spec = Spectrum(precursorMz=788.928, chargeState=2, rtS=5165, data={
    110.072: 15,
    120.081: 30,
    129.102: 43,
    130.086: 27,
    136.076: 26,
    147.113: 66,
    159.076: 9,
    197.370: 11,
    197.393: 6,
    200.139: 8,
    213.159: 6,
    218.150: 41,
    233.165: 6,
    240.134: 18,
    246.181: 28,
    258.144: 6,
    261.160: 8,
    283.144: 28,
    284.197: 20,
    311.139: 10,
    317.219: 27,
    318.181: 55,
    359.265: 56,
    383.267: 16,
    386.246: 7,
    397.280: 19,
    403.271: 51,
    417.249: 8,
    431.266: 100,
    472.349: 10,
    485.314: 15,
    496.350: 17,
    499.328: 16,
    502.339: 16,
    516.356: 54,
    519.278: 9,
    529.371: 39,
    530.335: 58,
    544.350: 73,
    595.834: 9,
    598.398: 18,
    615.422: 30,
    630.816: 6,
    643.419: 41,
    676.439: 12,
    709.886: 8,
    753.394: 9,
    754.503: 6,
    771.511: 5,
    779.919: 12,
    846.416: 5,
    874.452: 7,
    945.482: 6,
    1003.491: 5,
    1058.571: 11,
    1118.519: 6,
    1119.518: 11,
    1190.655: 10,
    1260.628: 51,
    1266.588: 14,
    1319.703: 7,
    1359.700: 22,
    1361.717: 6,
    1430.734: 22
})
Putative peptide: ASVESCIRVLSDVAK - fairly high
PTMs: none | Calculated mass: 1575.8290 Da | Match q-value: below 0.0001 | From protein: Inositol 1,4,5-trisphosphate-gated calcium channel ITPR1 (Itpr1, P11881) | Location: 1530-1544 | Protein's organism: Mus musculus | Order taken from the database: A1-S2, S5-R8, S11-D12
Fragment assignments:
- y1-H2O+, 129.102
- y1-NH3+, 130.086
- y1+, 147.113
- b2+, 159.076
- y2-H2O+, 200.139
- y2+, 218.150
- b3-H2O+, 240.134
- b3+, 258.144
- y3+, 317.219
- y5+, 519.278
- y11++, 595.834
- b12++, 630.816
- y13++, 709.886
- precursor-H2O++, 779.919
- b8+, 846.416
- b9+, 945.482
- b10+, 1058.571
- y11+, 1190.655
- b12+, 1260.628
- y12+, 1319.703
- b13+, 1359.700
- b14+, 1430.734

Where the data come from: Species sampled: Mus musculus. For digestion, trypsin was used. MS instrument: Q Exactive HF | fragmentation: HCD.